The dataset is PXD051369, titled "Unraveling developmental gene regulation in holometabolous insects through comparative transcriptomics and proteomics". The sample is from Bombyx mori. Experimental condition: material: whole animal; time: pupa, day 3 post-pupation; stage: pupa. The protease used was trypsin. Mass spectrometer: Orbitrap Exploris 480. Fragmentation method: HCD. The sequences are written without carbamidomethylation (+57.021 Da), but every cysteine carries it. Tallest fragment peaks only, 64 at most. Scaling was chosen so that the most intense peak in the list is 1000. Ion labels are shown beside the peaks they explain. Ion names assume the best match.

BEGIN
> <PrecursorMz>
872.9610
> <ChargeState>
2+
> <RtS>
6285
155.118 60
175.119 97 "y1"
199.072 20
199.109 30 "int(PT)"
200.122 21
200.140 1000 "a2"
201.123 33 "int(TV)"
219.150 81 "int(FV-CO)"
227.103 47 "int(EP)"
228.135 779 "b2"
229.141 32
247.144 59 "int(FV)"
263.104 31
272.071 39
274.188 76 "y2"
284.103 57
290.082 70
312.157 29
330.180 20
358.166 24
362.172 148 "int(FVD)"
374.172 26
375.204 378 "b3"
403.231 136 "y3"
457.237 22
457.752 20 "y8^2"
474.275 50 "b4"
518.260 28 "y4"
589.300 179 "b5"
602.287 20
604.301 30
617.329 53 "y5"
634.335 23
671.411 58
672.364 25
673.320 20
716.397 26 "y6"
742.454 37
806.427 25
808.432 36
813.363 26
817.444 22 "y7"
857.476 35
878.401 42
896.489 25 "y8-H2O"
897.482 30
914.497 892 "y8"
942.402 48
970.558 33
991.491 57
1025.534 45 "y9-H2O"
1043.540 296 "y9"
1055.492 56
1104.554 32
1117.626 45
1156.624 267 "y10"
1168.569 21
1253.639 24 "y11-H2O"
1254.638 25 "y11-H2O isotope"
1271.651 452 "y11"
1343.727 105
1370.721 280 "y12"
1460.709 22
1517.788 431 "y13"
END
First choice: (carb)-ALFVDLEPTVVDEVR
Chance of being right: 0.85
Close rivals: other (confidence 0.15)
Mods: carbamylation on the N-terminus
Monoisotopic mass: 1743.9043 Da
Intensity explained: 82%
Backbone bonds with an ion: 13 of 14
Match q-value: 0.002
From protein: Tubulin alpha chain (P52273)
Residues: 65-79
Protein's organism: Bombyx mori
Residues the ladder does not order: A1-L2